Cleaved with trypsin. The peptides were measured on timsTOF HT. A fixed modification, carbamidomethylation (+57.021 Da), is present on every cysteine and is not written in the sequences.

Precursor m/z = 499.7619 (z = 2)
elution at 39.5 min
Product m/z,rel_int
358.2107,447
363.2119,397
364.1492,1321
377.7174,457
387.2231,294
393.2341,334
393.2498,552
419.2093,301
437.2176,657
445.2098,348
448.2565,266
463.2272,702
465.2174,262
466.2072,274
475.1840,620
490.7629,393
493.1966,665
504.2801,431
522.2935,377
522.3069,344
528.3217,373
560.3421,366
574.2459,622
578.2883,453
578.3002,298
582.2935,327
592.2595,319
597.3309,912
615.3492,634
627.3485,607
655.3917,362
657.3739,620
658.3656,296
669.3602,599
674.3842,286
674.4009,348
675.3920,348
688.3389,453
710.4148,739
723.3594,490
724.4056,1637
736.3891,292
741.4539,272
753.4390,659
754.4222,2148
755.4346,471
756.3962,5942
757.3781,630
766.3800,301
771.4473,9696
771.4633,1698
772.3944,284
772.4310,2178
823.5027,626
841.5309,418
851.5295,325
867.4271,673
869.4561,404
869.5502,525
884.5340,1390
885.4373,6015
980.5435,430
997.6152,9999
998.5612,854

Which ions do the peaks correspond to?
393.2498 (y3 +VFK), 522.2935 (y4 +E), 669.3602 (y5 +F), 756.3962 (y6 +S), 885.4373 (y7 +E), 504.2801 (y4-18), 867.4271 (y7-18), 490.7629 (p-18^2+), 364.1492 (internal ESF), 493.1966 (internal ESFE)

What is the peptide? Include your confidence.
IESFEVFK
How sure: 99%

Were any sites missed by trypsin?
None present.

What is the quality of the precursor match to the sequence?
Calc. m/z 499.7633, error -2.8 ppm.

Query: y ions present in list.
y3, y4, y5, y6 and y7.